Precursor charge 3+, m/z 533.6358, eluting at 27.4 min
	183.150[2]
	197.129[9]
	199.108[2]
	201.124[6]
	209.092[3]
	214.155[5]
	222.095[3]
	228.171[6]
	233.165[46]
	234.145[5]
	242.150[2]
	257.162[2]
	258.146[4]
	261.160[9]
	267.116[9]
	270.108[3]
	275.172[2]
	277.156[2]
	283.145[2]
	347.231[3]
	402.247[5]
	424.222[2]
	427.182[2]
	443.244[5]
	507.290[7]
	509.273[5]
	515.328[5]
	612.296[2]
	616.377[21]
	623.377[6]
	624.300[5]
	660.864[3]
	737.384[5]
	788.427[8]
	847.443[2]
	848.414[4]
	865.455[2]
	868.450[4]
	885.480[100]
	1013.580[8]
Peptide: FIEPVKPGDTIQVR
How sure: 99%
Formula: C73H119N19O21; Calculated mass: 1597.8828 Da; Mass error: +1.7 ppm; Share of listed intensity explained: 77%; Cleavages seen: 7 of 13; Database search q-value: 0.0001; Observed mass: 1597.886 Da; Order not fixed by the main ion series: F1-I2, E3-V5, G8-D9, Q12-R14
Fragment matches: 197.13: int(PV); 214.16: int(IQ-CO); 228.17: int(VK); 233.17: a2; 242.15: int(IQ); 257.16: y2-NH3; 261.16: b2; 270.11: int(PGD); 402.25: y3; 443.24: y8++; 507.29: y9++; 515.33: y4; 612.30: int(PGDTIQ); 616.38: y5; 660.86: y12-H2O++; 788.43: y7; 868.45: y8-NH3; 885.48: y8; 1013.58: y9

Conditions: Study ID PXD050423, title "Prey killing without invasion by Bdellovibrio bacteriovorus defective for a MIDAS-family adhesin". The digest was prepared with trypsin. Recorded with HCD fragmentation (instrument: Q Exactive).